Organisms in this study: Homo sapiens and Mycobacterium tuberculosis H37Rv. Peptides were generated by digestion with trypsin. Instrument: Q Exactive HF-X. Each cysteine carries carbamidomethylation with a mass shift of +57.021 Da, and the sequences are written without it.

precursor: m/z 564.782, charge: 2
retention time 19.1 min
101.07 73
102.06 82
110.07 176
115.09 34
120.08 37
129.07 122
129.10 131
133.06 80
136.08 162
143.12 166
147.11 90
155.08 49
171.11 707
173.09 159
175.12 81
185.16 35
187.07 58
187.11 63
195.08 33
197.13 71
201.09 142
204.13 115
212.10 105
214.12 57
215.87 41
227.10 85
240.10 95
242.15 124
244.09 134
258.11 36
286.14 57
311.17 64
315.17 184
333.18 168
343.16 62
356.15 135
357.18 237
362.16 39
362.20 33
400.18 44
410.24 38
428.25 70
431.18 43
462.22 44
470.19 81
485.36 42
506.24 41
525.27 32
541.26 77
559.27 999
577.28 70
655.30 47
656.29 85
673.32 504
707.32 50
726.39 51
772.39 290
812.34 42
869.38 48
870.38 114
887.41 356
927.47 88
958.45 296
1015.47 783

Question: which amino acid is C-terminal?
K, that is, lysine.

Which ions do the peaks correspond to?
ion	m/z
y5	559.27
y10	1015.47
b2	171.11
y6	673.32
y8	887.41
y9	958.45
y7	772.39
b4	357.18
y3-H2O	315.17
y3	333.18
a2	143.12
int PEE	356.15
int GAD	244.09
y1-H2O	129.10
b3	242.15
int GA	129.07
y2	204.13
y8-NH3	870.38
int NP	212.10
y1	147.11
y6-NH3	656.29
int PE	227.10
imm. E	102.06
int NPEE	470.19
y5-H2O	541.26
int GA-CO	101.07
int VNP	311.17
y2-NH3	187.11
int GADV	343.16
int AD	187.07
int ADV	286.14
int VN	214.12
y6-H2O	655.30
int ADVN	400.18
y4	462.22

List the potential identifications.
#1 LGADVNPEEGK, firm